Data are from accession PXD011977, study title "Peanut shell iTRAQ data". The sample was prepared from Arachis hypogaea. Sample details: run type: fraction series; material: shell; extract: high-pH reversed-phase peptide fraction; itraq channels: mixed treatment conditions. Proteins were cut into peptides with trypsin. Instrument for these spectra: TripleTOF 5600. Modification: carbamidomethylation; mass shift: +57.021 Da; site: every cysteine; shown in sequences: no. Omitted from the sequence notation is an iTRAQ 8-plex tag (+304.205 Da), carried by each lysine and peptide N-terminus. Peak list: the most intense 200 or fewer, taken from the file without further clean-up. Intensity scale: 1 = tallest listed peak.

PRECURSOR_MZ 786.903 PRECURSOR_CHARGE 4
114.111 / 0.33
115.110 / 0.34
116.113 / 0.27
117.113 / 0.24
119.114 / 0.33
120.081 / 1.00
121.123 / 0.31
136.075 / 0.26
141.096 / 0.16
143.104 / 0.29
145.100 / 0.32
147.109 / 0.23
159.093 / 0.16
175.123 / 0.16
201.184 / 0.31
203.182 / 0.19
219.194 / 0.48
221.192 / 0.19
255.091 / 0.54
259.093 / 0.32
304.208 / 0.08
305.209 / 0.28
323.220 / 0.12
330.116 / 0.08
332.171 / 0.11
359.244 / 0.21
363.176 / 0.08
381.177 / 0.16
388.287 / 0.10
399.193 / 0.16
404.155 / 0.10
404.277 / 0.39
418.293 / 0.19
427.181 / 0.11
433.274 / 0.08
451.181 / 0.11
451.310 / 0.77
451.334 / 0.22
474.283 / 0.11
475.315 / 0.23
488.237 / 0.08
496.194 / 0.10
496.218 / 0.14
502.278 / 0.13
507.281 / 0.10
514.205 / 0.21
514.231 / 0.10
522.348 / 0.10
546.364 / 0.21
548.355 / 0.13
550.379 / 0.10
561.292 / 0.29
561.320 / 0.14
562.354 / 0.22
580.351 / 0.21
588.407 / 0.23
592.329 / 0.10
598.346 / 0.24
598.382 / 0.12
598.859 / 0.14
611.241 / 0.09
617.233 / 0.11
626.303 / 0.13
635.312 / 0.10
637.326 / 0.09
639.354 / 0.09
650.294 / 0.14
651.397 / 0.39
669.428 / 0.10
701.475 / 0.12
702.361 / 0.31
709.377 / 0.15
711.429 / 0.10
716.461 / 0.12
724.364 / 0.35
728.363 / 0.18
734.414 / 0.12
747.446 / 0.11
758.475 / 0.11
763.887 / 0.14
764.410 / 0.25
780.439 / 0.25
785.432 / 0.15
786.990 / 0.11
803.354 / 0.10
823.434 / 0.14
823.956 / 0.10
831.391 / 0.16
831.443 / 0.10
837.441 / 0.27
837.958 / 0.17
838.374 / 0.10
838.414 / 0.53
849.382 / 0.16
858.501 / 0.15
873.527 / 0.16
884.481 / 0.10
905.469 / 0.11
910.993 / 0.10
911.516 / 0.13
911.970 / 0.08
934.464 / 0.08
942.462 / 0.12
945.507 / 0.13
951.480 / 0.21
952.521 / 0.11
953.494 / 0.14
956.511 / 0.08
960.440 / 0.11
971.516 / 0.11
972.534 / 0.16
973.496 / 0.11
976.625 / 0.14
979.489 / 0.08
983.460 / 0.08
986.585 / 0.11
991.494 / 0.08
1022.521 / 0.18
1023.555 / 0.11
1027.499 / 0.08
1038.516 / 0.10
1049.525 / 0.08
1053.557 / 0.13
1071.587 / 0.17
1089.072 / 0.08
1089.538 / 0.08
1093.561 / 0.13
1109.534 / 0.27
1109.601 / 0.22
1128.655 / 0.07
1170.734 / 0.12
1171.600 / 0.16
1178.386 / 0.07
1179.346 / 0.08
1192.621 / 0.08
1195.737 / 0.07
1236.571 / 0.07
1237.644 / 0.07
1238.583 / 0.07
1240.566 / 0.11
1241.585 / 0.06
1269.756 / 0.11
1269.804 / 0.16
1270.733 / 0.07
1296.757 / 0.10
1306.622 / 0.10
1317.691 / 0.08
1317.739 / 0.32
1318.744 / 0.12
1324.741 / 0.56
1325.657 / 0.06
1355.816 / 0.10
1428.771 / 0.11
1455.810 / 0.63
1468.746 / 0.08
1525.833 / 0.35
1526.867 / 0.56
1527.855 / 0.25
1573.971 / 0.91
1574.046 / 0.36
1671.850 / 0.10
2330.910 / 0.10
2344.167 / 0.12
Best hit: KLTEDEMAFFSQSALNYSN[Deamidated]LAR
ID confidence: 0.85
Other candidates: none
Mods: deamidation on N19 | Chemical formula: C125[13C]14H218N34[15N]2O44S | Monoisotopic mass: 3143.6059 Da | Matched intensity: 22% | Bond coverage: 12 of 21 | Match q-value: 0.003 | Protein match: Uncharacterized protein (Ahy_Scaffold1g106726, A0A444WRN4) | Position in protein: 191-212 | Organism: Arachis hypogaea
Identified fragments: {"359.24": "y3+", "561.29": "y5+", "724.36": "y6+", "838.41": "y7+", "951.48": "y8+", "1022.52": "y9+", "1109.53": "y10+", "598.35": "b5++", "1324.74": "b6+", "1455.81": "b7+", "837.44": "b9++", "910.99": "b10++", "934.46": "y8-NH3+", "1306.62": "y12-H2O+", "945.51": "b11-H2O++", "1053.56": "b13-NH3++", "1296.76": "a6+", "136.08": "imm(Y)", "305.21": "cleaved tag", "114.11": "reporter ion", "115.11": "reporter ion", "116.11": "reporter ion", "117.11": "reporter ion", "119.11": "reporter ion"}